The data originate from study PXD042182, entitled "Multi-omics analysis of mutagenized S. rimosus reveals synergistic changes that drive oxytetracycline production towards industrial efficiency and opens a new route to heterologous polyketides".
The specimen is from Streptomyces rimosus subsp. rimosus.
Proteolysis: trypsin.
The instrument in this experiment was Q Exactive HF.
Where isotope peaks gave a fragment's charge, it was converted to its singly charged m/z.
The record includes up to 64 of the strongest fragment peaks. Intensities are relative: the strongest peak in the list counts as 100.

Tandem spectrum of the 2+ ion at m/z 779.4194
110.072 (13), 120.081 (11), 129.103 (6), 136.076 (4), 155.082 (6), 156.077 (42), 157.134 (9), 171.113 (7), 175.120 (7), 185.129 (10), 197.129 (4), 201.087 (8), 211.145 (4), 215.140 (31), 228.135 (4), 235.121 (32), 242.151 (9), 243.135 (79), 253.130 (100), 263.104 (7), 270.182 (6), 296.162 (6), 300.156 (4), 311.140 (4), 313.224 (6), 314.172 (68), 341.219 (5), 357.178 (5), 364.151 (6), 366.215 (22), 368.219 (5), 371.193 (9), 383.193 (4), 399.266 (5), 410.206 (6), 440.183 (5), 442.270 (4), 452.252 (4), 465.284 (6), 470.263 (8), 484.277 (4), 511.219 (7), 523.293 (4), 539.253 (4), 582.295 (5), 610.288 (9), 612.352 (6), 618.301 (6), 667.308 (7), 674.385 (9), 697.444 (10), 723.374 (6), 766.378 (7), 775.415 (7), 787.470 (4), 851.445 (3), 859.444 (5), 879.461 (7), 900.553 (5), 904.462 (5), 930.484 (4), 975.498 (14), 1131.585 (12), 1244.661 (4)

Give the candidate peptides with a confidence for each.
LEALGVAEYFVLPH (99%)

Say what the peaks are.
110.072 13 imm. H
120.081 11 imm. F
129.103 6 unassigned
136.076 4 imm. Y
155.082 6 unassigned
156.077 42 y1
157.134 9 int(AL-CO)
171.113 7 int(LG)
175.120 7 unassigned
185.129 10 int(AL)
197.129 4 unassigned
201.087 8 int(EA)
211.145 4 int(LP)
215.140 31 a2
228.135 4 int(GVA)
235.121 32 y2-H2O
242.151 9 int(ALG)
243.135 79 b2
253.130 100 y2
263.104 7 unassigned
270.182 6 int(LGV)
296.162 6 b3-H2O
300.156 4 int(VAE)
311.140 4 int(YF)
313.224 6 unassigned
314.172 68 b3
341.219 5 int(ALGV)
357.178 5 int(GVAE)
364.151 6 int(AEY)
366.215 22 y3
368.219 5 unassigned
371.193 9 int(EALG)
383.193 4 unassigned
399.266 5 unassigned
410.206 6 int(YFV)
440.183 5 int(EYF)
442.270 4 unassigned
452.252 4 unassigned
465.284 6 y4
470.263 8 unassigned
484.277 4 b5
511.219 7 int(AEYF)
523.293 4 int(YFVL)
539.253 4 int(EYFV)
582.295 5 unassigned
610.288 9 unassigned
612.352 6 y5
618.301 6 unassigned
667.308 7 unassigned
674.385 9 unassigned
697.444 10 unassigned
723.374 6 unassigned
766.378 7 unassigned
775.415 7 y6
787.470 4 unassigned
851.445 3 unassigned
859.444 5 unassigned
879.461 7 unassigned
900.553 5 unassigned
904.462 5 y7
930.484 4 unassigned
975.498 14 y8
1131.585 12 y10
1244.661 4 y11

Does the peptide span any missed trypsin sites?
Missed sites: 0.

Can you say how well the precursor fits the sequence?
Calc. m/z 779.4192, error +0.2 ppm.

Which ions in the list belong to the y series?
y1, y2, y3, y4, y5, y6, y7, y8, y10 and y11.